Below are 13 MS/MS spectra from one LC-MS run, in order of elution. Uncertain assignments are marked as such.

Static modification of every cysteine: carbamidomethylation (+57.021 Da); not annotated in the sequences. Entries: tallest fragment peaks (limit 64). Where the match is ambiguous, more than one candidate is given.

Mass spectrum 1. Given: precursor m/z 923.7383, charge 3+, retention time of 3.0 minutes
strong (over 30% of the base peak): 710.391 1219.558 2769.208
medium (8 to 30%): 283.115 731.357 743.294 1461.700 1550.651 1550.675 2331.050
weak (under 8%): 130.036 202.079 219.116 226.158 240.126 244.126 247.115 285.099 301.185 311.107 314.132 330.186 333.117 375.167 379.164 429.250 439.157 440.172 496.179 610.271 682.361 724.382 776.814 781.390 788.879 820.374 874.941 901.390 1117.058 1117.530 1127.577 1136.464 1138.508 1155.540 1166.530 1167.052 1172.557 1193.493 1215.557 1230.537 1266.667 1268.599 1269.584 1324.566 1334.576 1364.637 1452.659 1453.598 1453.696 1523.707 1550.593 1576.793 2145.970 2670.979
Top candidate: M(ox)YQGGAGGERPVPPYGGSDS(ph)PPSGAGPK
Est. probability: 65%
Close rivals: M(ox)YQGGAGGERPVPPYGGS(ph)DSPPSGAGPK, probability 25%
Same sequence; the site is what is uncertain.
Peak assignments for the first candidate: 2769.21 prec, 710.39 y8, 1219.56 b12, 1550.65 y16, 283.12 a2, 2331.05 y25, 311.11 b2, 301.19 y3, 439.16 b3, 2145.97 y22, 788.88 b15^2+, 375.17 b3-CH4SO, 610.27 b12^2+, 820.37 y26^3+, 1193.49 y13, 1453.60 y15, 226.16 y2-H2O, 1136.46 y12, 429.25 y5, 496.18 b4, 1452.66 y16-H3PO4

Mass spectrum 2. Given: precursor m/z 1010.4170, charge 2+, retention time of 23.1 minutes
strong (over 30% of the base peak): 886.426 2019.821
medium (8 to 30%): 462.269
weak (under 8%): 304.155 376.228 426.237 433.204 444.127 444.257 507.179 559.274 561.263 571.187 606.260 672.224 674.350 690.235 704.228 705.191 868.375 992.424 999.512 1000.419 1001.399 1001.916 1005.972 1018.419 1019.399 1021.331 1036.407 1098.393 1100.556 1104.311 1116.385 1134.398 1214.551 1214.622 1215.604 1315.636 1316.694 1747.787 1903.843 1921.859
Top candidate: SSS(ph)DTM(ox)TNTLPDLQEER
Est. probability: 35%
Close rivals: S(ph)SSDTM(ox)TNTLPDLQEER, probability 25%; SSSDT(ph)M(ox)TNTLPDLQEER, probability 20%; SS(ph)SDTM(ox)TNTLPDLQEER, probability 15%
Same sequence; the site is what is uncertain.
Peak assignments for the first candidate: 2019.82 prec, 886.43 y7, 1100.56 y9, 1001.40 prec-H2O^2+, 999.51 y8, 1116.39 b10-H2O, 674.35 y5, 1315.64 y11, 1134.40 b10, 1001.92 prec-NH3^2+, 561.26 y4, 433.20 y3, 304.16 y2, 1214.62 y10, 1036.41 b10-H3PO4, 1021.33 b9, 1747.79 y15-H3PO4, 705.19 b6, 426.24 internal-NTLP

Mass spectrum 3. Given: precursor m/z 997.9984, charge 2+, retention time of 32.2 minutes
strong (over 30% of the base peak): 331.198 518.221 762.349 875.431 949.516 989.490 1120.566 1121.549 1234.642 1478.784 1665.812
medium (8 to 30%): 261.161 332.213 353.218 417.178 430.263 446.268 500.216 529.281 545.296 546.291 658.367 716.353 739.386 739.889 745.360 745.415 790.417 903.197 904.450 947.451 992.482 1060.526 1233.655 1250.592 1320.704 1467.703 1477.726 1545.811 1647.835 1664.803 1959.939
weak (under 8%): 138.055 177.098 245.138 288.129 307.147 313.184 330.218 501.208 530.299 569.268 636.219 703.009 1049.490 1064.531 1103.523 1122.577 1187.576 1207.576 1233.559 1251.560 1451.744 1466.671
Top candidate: (pyro)-QTGFTPFIGNGFSLDVPSK
Est. probability: 99%
Peak assignments: 331.20 y3, 875.43 b8, 518.22 b5, 1120.57 y11, 762.35 b7, 989.49 prec-NH3^2+, 949.52 y9, 417.18 b4, 430.26 y4, 1233.66 y12, 1664.80 b16, 739.39 y14^2+, 745.42 y7, 261.16 internal-FI, 500.22 b5-H2O, 545.30 y5, 529.28 internal-PFIGN, 1250.59 b12, 313.18 y3-H2O, 1103.52 b11, 1233.56 b12-NH3

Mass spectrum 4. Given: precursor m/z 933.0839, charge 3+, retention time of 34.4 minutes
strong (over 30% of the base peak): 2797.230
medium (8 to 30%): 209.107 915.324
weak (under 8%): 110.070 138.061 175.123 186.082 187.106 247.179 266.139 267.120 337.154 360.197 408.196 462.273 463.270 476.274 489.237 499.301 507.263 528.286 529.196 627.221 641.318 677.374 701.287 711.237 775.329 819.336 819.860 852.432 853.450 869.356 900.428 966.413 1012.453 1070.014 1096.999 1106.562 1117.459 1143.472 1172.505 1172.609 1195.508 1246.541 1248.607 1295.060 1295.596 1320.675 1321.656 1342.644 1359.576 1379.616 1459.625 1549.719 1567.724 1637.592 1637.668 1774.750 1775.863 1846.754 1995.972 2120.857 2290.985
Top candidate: AHGAAVGLPTEEDMGNS(ph)EVGHNALGAGR
Est. probability: 90%
Peak assignments: 2797.23 prec, 209.11 b2, 677.37 b8, 2290.99 y22, 360.20 y4, 2120.86 y20, 408.20 b5, 900.43 prec-H3PO4^3+, 1248.61 b13, 1097.00 y22-H3PO4^2+, 1295.06 y26^2+, 507.26 b6, 1117.46 y21^2+, 775.33 y15^2+, 110.07 immonium H, 337.15 b4, 852.43 y9, 1195.51 y23^2+, 701.29 y14-NH3^2+, 1379.62 b14, 1846.75 b18

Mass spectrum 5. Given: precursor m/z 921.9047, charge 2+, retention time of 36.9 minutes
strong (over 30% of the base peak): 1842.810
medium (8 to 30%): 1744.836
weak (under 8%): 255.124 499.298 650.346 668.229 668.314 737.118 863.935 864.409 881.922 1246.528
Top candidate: SGGEDAEEVRFS(ph)PGGLR
Est. probability: 60%
Close rivals: another sequence or form, probability 40%
Peak assignments: 1842.81 prec, 499.30 y5, 1246.53 b12-H3PO4, 650.35 y12-H3PO4^2+

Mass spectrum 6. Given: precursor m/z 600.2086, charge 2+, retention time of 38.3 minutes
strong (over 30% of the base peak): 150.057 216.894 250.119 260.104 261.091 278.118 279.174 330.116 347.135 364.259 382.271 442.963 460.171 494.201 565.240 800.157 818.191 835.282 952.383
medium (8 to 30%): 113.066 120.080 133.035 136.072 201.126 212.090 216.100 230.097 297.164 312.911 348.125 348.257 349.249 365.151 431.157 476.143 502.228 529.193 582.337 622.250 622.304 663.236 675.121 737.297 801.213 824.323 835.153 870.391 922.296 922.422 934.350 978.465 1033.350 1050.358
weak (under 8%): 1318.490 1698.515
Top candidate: NYS(ph)FAGDSQM
Est. probability: 99%
Peak assignments: 347.14 b3-H3PO4, 565.24 b5-H3PO4, 261.09 b2-NH3, 278.12 b2, 494.20 b4-H3PO4, 250.12 a2, 150.06 y1, 260.10 b2-H2O, 835.28 b7, 952.38 b9-H3PO4, 622.25 b6-H3PO4, 348.13 y3-NH3, 737.30 b7-H3PO4, 216.10 internal-SQ, 365.15 y3, 824.32 b8-H3PO4, 922.30 b8, 120.08 immonium F, 1050.36 b9, 1033.35 b9-NH3

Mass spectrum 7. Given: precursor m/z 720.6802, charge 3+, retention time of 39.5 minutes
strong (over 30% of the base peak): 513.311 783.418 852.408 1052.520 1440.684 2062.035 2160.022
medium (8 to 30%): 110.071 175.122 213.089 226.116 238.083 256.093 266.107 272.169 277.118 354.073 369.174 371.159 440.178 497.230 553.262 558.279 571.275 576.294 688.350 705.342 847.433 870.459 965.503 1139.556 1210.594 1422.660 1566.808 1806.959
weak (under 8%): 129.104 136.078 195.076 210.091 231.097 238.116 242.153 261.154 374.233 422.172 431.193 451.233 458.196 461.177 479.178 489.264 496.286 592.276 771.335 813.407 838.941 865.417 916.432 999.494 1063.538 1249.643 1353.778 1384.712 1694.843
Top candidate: S(ph)GELQPDRVVEGYHPQIR
Est. probability: 90%
Peak assignments: 2160.02 prec, 513.31 y4, 783.42 y13^2+, 256.09 b3-H3PO4, 354.07 b3, 847.43 y14^2+, 870.46 y7, 497.23 b5-H3PO4, 110.07 immonium H, 369.17 b4-H3PO4, 1806.96 y15, 175.12 y1, 496.29 y4-NH3, 865.42 b8-H3PO4, 999.49 y8, 838.94 y14-NH3^2+, 136.08 immonium Y, 1063.54 b10-H3PO4
Likely co-fragmented peptide: ETASSIFESDINK (2+), giving 231.10 b2, 261.15 y2, 489.26 y4, 705.34 y6, 852.41 y7, 1052.52 y9, 1139.56 y10, 1210.59 y11

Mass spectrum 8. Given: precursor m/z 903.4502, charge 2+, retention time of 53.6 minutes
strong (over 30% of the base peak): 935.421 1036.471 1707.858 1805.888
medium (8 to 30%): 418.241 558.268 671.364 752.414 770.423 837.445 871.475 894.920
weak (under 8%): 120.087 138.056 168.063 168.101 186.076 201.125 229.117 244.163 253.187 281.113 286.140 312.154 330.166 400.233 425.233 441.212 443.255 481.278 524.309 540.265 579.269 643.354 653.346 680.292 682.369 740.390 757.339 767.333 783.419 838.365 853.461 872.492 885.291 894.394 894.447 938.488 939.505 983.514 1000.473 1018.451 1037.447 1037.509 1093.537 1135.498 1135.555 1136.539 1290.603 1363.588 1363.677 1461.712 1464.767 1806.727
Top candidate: VETLDLVTPASTPAS(ph)PK
Est. probability: 95%
Close rivals: VETLDLVTPAST(ph)PASPK, probability 5%
Same sequence; the site is what is uncertain.
Peak assignments for the first candidate: 1805.89 prec, 1036.47 y10, 935.42 y9, 770.42 b7, 671.36 b6, 871.48 b8, 837.45 y9-H3PO4, 752.41 b7-H2O, 558.27 b5, 894.92 prec-NH3^2+, 653.35 b6-H2O, 330.17 b3, 680.29 y6, 481.28 y5-H3PO4, 853.46 b8-H2O, 894.45 prec-H2O^2+, 1135.56 y11, 838.37 y8, 938.49 y10-H3PO4, 767.33 y7, 229.12 b2, 540.27 b5-H2O, 1018.45 y10-H2O, 1363.68 y13, 425.23 b4-H2O, 443.26 b4, 740.39 y8-H3PO4, 244.16 y2, 201.13 a2, 286.14 internal-STP, 312.15 b3-H2O, 1464.77 b15-H3PO4

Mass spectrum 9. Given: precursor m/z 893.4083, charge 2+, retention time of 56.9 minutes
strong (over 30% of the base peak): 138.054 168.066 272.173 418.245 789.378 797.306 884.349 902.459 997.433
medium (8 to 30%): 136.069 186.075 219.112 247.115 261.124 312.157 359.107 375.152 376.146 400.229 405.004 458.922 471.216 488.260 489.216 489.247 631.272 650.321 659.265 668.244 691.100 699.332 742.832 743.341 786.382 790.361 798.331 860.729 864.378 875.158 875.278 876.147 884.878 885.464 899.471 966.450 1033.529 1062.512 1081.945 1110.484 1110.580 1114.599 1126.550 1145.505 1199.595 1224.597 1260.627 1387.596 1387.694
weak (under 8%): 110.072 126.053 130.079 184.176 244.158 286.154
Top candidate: VSDPYNILSPSSSS(ph)PR
Est. probability: 65%
Close rivals: VSDPYNILSPSSS(ph)SPR, probability 10%; VSDPYNILSPSS(ph)SSPR, probability 10%; another sequence or form, probability 15%
Same sequence; the site is what is uncertain.
Peak assignments for the first candidate: 884.35 y8, 997.43 y9, 797.31 y7, 789.38 b7, 902.46 b8, 272.17 y2, 786.38 y8-H3PO4, 699.33 y7-H3PO4, 742.83 y13^2+, 884.88 prec-NH3^2+, 899.47 y9-H3PO4, 659.27 b6-NH3, 1260.63 b12

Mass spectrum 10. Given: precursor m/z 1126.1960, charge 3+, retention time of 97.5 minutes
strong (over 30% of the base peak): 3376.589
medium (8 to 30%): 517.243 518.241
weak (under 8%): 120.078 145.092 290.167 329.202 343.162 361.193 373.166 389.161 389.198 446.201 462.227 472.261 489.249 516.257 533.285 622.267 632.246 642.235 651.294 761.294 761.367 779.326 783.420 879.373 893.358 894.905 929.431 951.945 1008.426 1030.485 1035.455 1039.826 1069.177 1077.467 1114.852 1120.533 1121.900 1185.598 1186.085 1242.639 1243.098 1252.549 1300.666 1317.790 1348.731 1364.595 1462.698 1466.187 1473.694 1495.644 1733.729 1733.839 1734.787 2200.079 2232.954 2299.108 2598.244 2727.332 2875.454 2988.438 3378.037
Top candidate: TASEGGFENNAVATAAVLEANSM(ox)EVNGRPYYK
Est. probability: 90%
Peak assignments: 3376.59 prec, 779.33 b8, 2200.08 y20, 2598.24 y24, 2988.44 y28, 2727.33 y25, 2299.11 y21, 1185.60 y22^2+, 1473.69 y12, 1120.53 prec-NH3^3+, 1466.19 y27^2+, 893.36 b9, 120.08 immonium F, 389.16 b4, 783.42 y6, 1039.83 y29^3+

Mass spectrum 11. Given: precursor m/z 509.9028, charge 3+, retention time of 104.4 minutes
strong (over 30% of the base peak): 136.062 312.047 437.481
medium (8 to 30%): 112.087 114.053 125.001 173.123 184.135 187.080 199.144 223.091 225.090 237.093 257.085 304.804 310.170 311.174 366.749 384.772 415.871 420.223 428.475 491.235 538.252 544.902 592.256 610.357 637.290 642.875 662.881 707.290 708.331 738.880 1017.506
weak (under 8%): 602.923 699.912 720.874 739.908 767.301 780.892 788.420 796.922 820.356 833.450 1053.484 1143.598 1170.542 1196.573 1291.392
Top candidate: KLS(ph)EVAIDSEDNK
Est. probability: 90%
Peak assignments: 707.29 y6, 610.36 b6-H3PO4, 708.33 b6, 637.29 b5, 592.26 y5, 820.36 y7

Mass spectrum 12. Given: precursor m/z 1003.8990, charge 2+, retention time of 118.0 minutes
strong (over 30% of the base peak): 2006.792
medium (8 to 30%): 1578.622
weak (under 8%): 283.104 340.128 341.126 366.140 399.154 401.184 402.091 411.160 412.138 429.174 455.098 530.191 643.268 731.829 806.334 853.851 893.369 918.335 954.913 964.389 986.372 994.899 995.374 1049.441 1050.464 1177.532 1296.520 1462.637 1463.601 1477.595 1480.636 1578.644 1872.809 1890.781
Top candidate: EGNGAPGEDSEASYLKS(ph)SE
Est. probability: 45%
Close rivals: EGNGAPGEDSEASYLKSS(ph)E, probability 40%
Same sequence; the site is what is uncertain.
Peak assignments for the first candidate: 2006.79 prec, 1578.62 y14, 954.91 prec-H3PO4^2+, 340.13 b4-H2O, 530.19 y4, 1480.64 y14-H3PO4, 411.16 b5-H2O, 429.17 b5, 283.10 b3-H2O, 995.37 prec-NH3^2+, 643.27 y5, 806.33 y6, 1477.60 b15, 402.09 y3, 893.37 y7, 994.90 prec-H2O^2+, 964.39 y8, 853.85 y16^2+, 399.15 internal-PGED

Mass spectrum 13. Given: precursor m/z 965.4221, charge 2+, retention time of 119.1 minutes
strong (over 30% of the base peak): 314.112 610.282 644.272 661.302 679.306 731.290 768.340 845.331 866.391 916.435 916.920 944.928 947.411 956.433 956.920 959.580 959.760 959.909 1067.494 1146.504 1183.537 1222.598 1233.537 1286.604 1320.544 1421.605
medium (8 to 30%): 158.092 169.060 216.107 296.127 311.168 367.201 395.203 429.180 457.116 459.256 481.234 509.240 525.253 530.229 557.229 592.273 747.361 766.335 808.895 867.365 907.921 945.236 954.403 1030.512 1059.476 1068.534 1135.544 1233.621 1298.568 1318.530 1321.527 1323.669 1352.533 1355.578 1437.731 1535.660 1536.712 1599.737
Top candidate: (pyro)-QSPVNTSSSTLNSSGSVS(ph)K
Est. probability: 95%
Peak assignments: 610.28 b6, 845.33 y8, 956.92 prec-NH3^2+, 1233.54 y12, 731.29 y7, 314.11 y2, 916.44 prec-H3PO4^2+, 956.43 prec-H2O^2+, 1421.61 y14, 1146.50 y11, 1320.54 y13, 866.39 y17^2+, 1067.49 b11-H2O, 1286.60 b13, 679.31 b7-H2O, 1222.60 y13-H3PO4, 644.27 y6, 768.34 y15^2+, 592.27 b6-H2O, 954.40 b10-H2O, 747.36 y8-H3PO4, 766.34 b8-H2O, 509.24 b5, 459.26 y5-H3PO4, 557.23 y5, 1059.48 y10, 1135.54 y12-H3PO4, 296.13 b3, 1535.66 y15, 1599.74 b17-NH3

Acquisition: Sample conditions: organism: Physcomitrella patens. Digest: trypsin. Spectra were acquired on TripleTOF 5600.